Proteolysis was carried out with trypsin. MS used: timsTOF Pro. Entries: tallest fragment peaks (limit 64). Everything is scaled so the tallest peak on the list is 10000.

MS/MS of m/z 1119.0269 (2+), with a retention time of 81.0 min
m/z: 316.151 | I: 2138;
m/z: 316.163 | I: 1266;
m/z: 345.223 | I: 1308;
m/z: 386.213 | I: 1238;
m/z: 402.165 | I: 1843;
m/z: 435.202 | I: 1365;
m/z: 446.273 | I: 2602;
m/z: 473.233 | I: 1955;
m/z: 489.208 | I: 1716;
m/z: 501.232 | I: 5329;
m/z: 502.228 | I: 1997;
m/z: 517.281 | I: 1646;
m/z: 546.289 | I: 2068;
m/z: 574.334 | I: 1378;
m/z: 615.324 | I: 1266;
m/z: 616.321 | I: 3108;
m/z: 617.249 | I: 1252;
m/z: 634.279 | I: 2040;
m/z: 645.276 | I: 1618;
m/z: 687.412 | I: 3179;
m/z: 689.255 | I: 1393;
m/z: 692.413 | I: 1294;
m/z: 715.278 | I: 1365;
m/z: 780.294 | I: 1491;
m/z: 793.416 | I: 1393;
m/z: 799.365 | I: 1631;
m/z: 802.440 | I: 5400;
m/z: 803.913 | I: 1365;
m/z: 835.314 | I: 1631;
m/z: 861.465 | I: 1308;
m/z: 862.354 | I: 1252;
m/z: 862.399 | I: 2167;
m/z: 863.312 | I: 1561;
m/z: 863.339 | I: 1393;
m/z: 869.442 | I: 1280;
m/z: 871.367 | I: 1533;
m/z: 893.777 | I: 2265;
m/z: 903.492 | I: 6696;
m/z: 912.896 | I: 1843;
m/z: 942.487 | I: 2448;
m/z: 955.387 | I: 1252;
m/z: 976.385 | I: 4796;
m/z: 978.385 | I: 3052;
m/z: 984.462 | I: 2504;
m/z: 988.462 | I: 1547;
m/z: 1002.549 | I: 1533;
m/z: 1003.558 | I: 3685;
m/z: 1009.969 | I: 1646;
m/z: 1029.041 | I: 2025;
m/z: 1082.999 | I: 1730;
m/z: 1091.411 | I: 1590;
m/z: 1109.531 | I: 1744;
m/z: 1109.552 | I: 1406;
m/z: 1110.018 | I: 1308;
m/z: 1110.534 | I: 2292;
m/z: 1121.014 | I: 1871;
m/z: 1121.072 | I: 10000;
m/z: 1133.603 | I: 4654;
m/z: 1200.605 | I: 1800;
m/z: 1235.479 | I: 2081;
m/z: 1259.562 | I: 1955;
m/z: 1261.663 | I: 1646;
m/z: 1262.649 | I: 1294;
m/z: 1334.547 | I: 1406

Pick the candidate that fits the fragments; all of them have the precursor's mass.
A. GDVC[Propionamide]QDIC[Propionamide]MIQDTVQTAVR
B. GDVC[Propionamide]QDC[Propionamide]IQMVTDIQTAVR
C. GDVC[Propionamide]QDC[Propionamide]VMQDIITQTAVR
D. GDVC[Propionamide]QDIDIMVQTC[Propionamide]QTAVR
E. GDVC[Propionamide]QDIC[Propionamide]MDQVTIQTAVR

GDVC[Propionamide]QDC[Propionamide]IQMVTDIQTAVR, labeled B. A count of matched b and y ions gives 6 for A, 14 for B, 5 for C, 4 for D and 7 for E.

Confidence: firm
What each peak is: 345.22 y3 +AVR, 446.27 y4 +T, 574.33 y5 +Q, 687.41 y6 +I, 802.44 y7 +D, 903.49 y8 +T, 1002.55 y9 +V, 1133.60 y10 +M, 1261.66 y11 +Q, 689.26 b6, 863.31 b7 +C[Propionamide], 976.39 b8 +I, 1235.48 b10 +QM, 1334.55 b11 +V, 1110.02 prec-H2O++, 316.15 int. VTD